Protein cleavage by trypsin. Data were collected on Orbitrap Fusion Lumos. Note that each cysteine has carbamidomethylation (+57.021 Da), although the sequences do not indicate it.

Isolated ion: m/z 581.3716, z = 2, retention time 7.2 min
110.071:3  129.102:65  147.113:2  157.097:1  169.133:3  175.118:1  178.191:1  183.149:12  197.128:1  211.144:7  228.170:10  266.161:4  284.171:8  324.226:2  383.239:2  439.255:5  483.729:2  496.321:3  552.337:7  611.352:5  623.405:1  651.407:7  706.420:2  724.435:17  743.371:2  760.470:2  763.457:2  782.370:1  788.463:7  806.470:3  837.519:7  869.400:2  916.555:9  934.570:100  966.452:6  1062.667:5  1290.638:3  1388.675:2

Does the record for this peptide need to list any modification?
No, there is none to report.

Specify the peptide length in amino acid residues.
Length: 10 residues.

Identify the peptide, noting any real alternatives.
1. VKPIIDLVHK (very high, 99%)

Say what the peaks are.
immonium H: 110.071
y1-H2O: 129.102
y1: 147.113
b2-NH3: 211.144
b2: 228.170
y2-H2O: 266.161
y2: 284.171
internal PII: 324.226
y3: 383.239
internal PIID: 439.255
y4: 496.321
internal PIIDL: 552.337
y5: 611.352
internal PIIDLV: 651.407
y6-H2O: 706.420
y6: 724.435
y7: 837.519
y8-H2O: 916.555
y8: 934.570
y9: 1062.667

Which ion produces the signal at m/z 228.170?
Peak m/z 228.170 -> b2: the first 2 residues (VK), charge 1+.

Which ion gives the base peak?
What appears at m/z 934.570 is y8, namely the last 8 residues (PIIDLVHK), charge 1+.